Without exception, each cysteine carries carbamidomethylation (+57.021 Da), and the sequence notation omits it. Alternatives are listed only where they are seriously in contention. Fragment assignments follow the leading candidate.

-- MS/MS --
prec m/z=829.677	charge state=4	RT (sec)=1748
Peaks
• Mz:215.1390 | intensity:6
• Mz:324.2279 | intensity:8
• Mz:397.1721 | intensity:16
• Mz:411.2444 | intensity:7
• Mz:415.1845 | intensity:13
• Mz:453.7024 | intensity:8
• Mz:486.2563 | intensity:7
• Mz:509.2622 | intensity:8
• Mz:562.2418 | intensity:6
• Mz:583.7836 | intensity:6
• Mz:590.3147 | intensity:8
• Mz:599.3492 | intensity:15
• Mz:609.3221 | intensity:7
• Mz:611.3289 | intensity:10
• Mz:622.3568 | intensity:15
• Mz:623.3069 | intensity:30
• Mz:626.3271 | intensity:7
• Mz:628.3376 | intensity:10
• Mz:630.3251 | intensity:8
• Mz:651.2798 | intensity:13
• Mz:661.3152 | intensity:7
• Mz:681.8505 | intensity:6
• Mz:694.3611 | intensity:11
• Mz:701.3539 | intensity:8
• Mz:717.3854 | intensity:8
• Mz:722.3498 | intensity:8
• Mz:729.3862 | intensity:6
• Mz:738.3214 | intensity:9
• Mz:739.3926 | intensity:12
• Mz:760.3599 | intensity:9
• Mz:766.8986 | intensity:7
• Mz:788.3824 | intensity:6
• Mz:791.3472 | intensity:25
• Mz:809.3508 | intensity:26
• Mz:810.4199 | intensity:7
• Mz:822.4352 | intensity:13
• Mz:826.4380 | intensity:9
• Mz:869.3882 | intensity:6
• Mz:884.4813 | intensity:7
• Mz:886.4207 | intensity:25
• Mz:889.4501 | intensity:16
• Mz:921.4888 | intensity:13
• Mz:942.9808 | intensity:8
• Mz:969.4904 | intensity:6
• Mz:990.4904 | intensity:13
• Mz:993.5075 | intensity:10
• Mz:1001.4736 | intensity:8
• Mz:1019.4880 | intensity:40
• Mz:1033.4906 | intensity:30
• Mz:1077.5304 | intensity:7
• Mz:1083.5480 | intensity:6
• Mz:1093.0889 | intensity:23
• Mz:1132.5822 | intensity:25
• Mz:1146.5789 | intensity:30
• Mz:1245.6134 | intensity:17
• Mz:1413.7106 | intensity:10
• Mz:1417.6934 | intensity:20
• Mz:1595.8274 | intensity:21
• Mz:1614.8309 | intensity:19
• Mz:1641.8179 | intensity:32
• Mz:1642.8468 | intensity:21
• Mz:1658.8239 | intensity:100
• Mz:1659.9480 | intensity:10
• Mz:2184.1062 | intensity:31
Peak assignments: y6+ = 630.3251; y7+ = 701.3539; y8+ = 788.3824; y9+ = 889.4501; y10+ = 990.4904; y11+ = 1077.5304; y13+ = 1245.6134; y13++ = 623.3069; y20++ = 942.9808; y21++ = 993.5075; y23+ = 2184.1062; b6+ = 651.2798; b7+ = 738.3214; b8+ = 809.3508; b9++ = 453.7024; b10+ = 1019.4880; b11+ = 1132.5822; y23-H2O++ = 1083.5480; b5-H2O+ = 562.2418; b8-H2O+ = 791.3472; b10-H2O+ = 1001.4736; b14-H2O+ = 1413.7106; int(PLL) = 324.2279
Best hit: EHQGQASAPLLPTTPASALSLPASTTSASSTHAK, probability 0.90
Chemical formula: C141H231N41O51; Matched intensity: 36%; Backbone bonds with an ion: 15 of 33; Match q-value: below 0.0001; Protein match: Angiomotin-like protein 1 (Amotl1, Q9D4H4); Organism: Mus musculus; Measured neutral mass: 3314.679 Da; Residues whose order the peaks leave open: E1-A6, P12-T13, P15-L21, P22-A23, S29-K34

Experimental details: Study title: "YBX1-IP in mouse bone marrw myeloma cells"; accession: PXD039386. Organism: Mus musculus. Sample details: material: bone marrow myeloma cells; treatment: immunoprecipitation with anti-YBX1 antibody; extract: YBX1 immunoprecipitate, in-gel trypsin digest. The proteins were cleaved with trypsin. Spectra from Q Exactive HF, fragmentation method CID.